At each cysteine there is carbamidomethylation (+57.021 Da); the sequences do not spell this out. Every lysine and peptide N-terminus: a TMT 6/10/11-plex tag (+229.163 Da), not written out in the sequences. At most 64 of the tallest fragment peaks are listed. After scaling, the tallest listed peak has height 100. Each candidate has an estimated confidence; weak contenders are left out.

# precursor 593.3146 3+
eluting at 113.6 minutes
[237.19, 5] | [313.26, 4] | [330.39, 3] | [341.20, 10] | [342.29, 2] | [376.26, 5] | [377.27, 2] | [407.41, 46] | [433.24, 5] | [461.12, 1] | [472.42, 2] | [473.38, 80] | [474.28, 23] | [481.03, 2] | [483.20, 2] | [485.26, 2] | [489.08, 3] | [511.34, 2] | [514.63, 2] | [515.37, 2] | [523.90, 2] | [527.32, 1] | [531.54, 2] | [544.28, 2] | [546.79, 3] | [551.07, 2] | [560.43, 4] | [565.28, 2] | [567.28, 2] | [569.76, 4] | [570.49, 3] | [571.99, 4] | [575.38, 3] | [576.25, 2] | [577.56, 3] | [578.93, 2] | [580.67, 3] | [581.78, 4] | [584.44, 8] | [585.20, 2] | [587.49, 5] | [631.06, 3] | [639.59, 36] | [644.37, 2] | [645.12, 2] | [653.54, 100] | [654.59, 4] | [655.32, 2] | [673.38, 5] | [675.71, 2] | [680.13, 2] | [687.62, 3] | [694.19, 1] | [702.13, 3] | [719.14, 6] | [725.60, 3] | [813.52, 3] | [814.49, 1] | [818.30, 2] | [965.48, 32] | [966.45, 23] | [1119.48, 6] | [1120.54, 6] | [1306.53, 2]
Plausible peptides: {"WEN(+0.98)GTFPGWPK": 0.95}
Mods: deamidation on N3; Theoretical neutral mass: 1776.9241 Da; Share of listed intensity explained: 67%; Precursor neutral mass: 1776.922 Da; Residues the ladder does not order: W1-G4, T5-F6, P7-G8
Fragment annotation:
ion	m/z
y(1)	376.26
y(2)	473.38
y(2) 2+	237.19
y(3) 2+	330.39
y(5)	813.52
y(5) 2+	407.41
y(7) 2+	531.54
b(6)	965.48
b(8)	1119.48
b(9) 2+	653.54
b(10) 2+	702.13
b(9)-H2O 2+	644.37
precursor-H2O 3+	587.49
y(1) 13C	377.27
y(2) 13C	474.28
y(5) 13C	814.49
b(6) 13C	966.45

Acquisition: Species sampled: Homo sapiens. Recorded for this sample: fraction: 18. The proteins had been digested by trypsin. Measured on Orbitrap Fusion Lumos (CID). Low-resolution MS/MS; allow 0.5 m/z on fragment masses.